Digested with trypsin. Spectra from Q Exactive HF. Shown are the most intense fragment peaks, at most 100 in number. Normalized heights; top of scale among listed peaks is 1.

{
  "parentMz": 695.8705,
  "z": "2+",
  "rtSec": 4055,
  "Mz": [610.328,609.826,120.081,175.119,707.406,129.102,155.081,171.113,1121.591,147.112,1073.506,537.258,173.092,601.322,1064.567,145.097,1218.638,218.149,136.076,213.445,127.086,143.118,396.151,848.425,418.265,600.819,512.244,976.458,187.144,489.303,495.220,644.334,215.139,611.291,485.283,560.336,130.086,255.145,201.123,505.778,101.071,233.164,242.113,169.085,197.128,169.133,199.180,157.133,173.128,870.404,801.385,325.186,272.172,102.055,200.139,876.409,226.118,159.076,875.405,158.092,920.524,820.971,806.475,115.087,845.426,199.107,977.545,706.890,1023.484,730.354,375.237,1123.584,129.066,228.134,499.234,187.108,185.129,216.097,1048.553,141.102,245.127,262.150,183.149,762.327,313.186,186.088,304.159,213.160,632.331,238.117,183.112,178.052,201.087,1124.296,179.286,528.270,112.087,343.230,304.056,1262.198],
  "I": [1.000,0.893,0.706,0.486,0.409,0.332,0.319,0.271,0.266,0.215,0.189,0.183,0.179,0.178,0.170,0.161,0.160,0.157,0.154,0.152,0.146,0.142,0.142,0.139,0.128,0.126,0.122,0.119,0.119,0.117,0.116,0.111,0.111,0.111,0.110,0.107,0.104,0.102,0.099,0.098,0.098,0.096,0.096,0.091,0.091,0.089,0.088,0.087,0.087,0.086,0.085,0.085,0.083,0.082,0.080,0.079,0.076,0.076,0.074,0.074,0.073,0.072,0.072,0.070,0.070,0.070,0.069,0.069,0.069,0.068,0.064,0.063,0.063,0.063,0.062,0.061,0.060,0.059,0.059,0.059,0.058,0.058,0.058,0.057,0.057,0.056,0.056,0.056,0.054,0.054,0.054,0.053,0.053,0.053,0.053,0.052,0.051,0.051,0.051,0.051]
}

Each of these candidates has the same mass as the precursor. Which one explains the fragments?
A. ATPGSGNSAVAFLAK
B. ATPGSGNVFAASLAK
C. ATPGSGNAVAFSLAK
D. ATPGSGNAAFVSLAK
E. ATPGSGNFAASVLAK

B. Ion types: b and y; matched: 10 for A, 14 for B, 11 for C, 11 for D and 10 for E.

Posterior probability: 99%
Identified fragments: 120.081 imm(F); 129.102 y1-H2O; 130.086 y1-NH3; 145.097 a2; 147.112 y1; 155.081 b2-H2O; 173.092 b2; 200.139 y2-H2O; 201.123 y2-NH3; 218.149 y2; 242.113 internal-PGS; 418.265 y4; 489.303 y5; 512.244 internal-PGSGNV; 560.336 y6; 600.819 y13-H2O 2+; 601.322 y13-H2O 2+ isotope; 609.826 y13 2+; 610.328 y13 2+ isotope; 707.406 y7; 806.475 y8; 920.524 y9; 977.545 y10; 1064.567 y11; 1121.591 y12; 1218.638 y13